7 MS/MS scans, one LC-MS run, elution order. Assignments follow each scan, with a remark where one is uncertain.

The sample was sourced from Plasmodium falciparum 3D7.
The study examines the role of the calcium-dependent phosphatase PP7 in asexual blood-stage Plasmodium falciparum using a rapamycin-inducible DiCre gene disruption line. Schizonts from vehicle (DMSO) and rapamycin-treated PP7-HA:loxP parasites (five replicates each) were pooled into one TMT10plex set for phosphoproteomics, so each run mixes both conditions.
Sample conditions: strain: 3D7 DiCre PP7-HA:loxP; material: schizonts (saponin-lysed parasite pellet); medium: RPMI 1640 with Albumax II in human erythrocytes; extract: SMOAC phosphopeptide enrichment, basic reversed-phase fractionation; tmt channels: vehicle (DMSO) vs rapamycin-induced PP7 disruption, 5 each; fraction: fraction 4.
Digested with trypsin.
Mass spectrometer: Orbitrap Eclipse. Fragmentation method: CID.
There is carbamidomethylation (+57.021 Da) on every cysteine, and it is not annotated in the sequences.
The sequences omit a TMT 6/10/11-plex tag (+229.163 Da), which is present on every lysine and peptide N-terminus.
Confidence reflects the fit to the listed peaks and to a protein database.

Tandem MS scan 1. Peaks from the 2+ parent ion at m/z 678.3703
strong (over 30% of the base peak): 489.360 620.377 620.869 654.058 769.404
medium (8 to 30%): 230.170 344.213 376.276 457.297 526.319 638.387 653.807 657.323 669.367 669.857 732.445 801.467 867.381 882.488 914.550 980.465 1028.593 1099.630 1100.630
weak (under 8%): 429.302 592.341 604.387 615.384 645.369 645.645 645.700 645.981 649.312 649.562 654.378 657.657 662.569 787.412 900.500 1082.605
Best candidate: NIS(+79.97)QDIK, 95%
PTMs: phosphorylation on S3 | Molecular formula: C50[13C]8H101N12[15N]2O20P | Calculated mass: 1354.7263 Da | Bond coverage: 6 of 6 | Species: Plasmodium falciparum
Matched peaks: whole tag at 230.170, b1+ at 344.213, y1+ at 376.276, a2+ at 429.302, b2+ at 457.297, y2+ at 489.360, b3-H3PO4+ at 526.319, y3+ at 604.387, b4-H3PO4+ at 654.378, prec-H2O++ at 669.367, prec-NH3++ at 669.857, y4+ at 732.445, b5-H3PO4+ at 769.404, y5-H3PO4+ at 801.467, b5+ at 867.381, b6-H3PO4+ at 882.488, y6-H3PO4+ at 914.550, b6+ at 980.465

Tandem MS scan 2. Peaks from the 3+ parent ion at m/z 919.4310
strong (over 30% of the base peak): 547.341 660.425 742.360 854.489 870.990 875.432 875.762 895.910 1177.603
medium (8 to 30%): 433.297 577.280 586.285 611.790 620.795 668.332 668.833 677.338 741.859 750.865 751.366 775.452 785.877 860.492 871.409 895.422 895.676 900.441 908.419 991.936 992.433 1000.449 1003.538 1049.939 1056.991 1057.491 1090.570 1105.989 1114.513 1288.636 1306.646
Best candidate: unassigned

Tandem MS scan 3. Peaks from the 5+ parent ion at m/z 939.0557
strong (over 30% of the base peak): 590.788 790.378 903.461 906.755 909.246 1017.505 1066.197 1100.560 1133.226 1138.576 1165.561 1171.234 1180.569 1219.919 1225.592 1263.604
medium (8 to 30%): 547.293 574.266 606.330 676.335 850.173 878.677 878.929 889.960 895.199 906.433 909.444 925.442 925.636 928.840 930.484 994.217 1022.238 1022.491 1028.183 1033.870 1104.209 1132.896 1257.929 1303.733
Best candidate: TSEENINYNSNNSNENS(+79.97)VQDKKSVEEHNIDDK, 25%; else TSEENINYNSNNS(+79.97)NENSVQDKKSVEEHNIDDK, 25%; else TSEENINYNSNNSNENSVQDKKS(+79.97)VEEHNIDDK, 20%; else TSEENINYNS(+79.97)NNSNENSVQDKKSVEEHNIDDK, 20%
Species: Plasmodium falciparum
Matched peaks, assuming the first: b3+ at 547.293, y3+ at 606.330, b4+ at 676.335, b5+ at 790.378, b6+ at 903.461, b7+ at 1017.505, y20+++ at 1028.183, y21+++ at 1066.197, y22+++ at 1104.209, y23+++ at 1133.226, y24+++ at 1171.234, b8+ at 1180.569, y25+++ at 1225.592, y26+++ at 1263.604

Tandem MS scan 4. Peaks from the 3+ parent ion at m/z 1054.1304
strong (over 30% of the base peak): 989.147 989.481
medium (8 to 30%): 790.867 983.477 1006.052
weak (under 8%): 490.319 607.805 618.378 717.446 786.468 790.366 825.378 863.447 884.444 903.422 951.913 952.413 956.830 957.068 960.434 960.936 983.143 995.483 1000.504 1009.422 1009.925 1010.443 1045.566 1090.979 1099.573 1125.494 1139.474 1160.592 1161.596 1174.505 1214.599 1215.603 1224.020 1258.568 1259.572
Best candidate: LYNNEHVDSYDS(+79.97)GVDCVS(+79.97)VQNK, 90%; else LYNNEHVDS(+79.97)YDSGVDCVS(+79.97)VQNK, 10%
PTMs: phosphorylation on S12 and phosphorylation on S18 | Molecular formula: C122[13C]8H202N32[15N]2O51P2S | Calculated mass: 3159.3663 Da | Bond coverage: 11 of 21 | Species: Plasmodium falciparum
Matched peaks, assuming the first: y2+ at 490.319, b8++ at 607.805, y3+ at 618.378, y4+ at 717.446, y5-H3PO4+ at 786.468, b11++ at 790.366, b11++ iso1 at 790.867, b5+ at 863.447, y5+ at 884.444, b14++ at 951.913, b14++ iso1 at 952.413, b15-H3PO4++ at 960.434, b15-H3PO4++ iso1 at 960.936, b6-NH3+ at 983.477, b6+ at 1000.504, b15++ at 1009.422, b15++ iso1 at 1009.925, y7-H3PO4+ at 1045.566, b7+ at 1099.573, y8-H3PO4+ at 1160.592, y8-H3PO4+ iso1 at 1161.596, b8+ at 1214.599, b8+ iso1 at 1215.603, y8+ at 1258.568, y8+ iso1 at 1259.572

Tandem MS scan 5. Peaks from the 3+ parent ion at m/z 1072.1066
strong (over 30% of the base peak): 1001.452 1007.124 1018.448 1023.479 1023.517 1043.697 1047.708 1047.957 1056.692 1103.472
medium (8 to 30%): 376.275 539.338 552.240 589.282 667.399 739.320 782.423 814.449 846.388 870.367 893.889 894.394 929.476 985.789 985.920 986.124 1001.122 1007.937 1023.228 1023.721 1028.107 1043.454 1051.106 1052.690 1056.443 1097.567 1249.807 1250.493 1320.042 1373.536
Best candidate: none found

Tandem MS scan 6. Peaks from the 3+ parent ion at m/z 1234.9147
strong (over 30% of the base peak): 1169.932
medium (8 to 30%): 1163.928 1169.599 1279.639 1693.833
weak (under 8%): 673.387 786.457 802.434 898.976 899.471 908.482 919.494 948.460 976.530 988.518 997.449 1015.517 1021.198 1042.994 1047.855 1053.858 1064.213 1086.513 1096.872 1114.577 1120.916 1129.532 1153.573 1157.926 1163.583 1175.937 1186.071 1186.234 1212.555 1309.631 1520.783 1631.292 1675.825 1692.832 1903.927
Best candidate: not identified

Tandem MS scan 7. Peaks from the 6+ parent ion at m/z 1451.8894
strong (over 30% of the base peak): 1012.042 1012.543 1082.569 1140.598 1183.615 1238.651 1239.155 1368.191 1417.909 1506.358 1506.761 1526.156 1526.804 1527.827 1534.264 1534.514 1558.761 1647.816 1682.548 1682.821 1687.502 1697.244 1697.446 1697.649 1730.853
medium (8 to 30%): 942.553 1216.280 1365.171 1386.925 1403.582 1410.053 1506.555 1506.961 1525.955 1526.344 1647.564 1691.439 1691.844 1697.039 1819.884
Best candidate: none found